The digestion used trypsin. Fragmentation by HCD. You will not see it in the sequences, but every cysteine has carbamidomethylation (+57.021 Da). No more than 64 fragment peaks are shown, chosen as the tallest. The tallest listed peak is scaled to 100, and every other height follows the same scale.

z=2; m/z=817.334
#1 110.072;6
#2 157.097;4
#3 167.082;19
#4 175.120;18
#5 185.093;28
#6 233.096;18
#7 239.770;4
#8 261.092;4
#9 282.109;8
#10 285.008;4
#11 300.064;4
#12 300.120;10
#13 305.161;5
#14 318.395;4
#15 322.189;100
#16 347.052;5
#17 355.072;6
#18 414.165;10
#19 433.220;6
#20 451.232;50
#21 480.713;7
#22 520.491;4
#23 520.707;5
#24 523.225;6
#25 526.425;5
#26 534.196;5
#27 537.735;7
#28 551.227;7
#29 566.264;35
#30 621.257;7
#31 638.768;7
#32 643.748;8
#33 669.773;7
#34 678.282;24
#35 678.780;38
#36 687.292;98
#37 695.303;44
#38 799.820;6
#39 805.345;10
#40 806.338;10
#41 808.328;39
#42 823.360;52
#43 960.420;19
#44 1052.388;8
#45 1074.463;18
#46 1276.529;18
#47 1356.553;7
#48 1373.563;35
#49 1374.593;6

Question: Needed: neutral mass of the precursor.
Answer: 1632.653 Da, which is the difference m/z − 1.00728 multiplied by 2.

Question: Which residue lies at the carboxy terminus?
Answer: Residue: arginine (R).

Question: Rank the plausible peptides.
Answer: EMPSDNHQEDEFR [almost certain, 99%]

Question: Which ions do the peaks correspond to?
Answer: 110.072 = Imm-H; 157.097 = internal PS-CO; 167.082 = internal PS-H2O; 175.120 = y1; 185.093 = internal PS; 233.096 = a2; 261.092 = b2; 282.109 = internal PSD-H2O; 300.120 = internal PSD; 305.161 = y2-NH3; 322.189 = y2; 414.165 = internal PSDN; 433.220 = y3-H2O; 451.232 = y3; 480.713 = y7++; 537.735 = y8++; 551.227 = internal PSDNH; 566.264 = y4; 638.768 = y10++; 678.282 = y5-NH3; 678.780 = y11-NH3++; 687.292 = y11++; 695.303 = y5; 805.345 = y6-H2O; 806.338 = y6-NH3; 808.328 = precursor-H2O++; 823.360 = y6; 960.420 = y7; 1074.463 = y8; 1276.529 = y10; 1356.553 = y11-NH3; 1373.563 = y11

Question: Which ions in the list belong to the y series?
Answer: y1, y2, y3, y4, y5, y6, y7, y8, y10 and y11.

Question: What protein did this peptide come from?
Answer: Leucine-rich repeat-containing protein 36 (LRRC36, Q1X8D7), residues 242 to 254.

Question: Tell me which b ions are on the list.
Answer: b2.

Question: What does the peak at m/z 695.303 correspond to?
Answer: The peak at m/z 695.303 is y5: the last 5 residues (EDEFR), charge 1+.